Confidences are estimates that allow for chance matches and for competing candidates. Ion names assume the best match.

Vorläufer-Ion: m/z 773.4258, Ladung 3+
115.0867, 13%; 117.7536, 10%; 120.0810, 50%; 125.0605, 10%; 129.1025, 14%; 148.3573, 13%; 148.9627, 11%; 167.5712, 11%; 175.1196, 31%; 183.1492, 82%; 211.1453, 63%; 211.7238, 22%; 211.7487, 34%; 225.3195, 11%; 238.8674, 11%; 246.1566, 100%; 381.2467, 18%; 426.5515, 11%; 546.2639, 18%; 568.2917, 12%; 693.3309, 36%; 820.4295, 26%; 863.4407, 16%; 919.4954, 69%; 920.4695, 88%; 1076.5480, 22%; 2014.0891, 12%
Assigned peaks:
y1 +R	175.1196
y2 +A	246.1566
y6	546.2639
y7 +F	693.3309
y9 +GI	863.4407
y10 +G	920.4695
y12 +GV	1076.5480
b9	820.4295
b10 +V	919.4954
int PI-28	183.1492
int PI	211.1453
immonium F	120.0810
Possible peptides:
1) ALHGVVGDAVPIIGVGGIFGGADAR (90%)
Modified residues: none | Theoretical neutral mass: 2317.2543 Da | Precursor mass error: +0.6 ppm | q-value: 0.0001 | Protein: Dihydroorotate dehydrogenase (quinone) (pyrD, Q0KBT4) | Residues: 287-311 | Organism: Cupriavidus necator | Neutral mass: 2317.256 Da

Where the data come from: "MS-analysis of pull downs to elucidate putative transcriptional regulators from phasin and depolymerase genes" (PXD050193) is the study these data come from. Species of origin: Cupriavidus necator H16. Experimental condition: strain: Re2058/pCB113 (derived from H16); material: promoter pull-down eluate from crude protein extract; medium: mineral salts medium with canola oil and urea; treatment: promoter DNA pull-down. The digesting enzyme was trypsin. The measurements were made on Q Exactive HF. Fragments with a clear isotope pattern were recalculated as singly charged ions.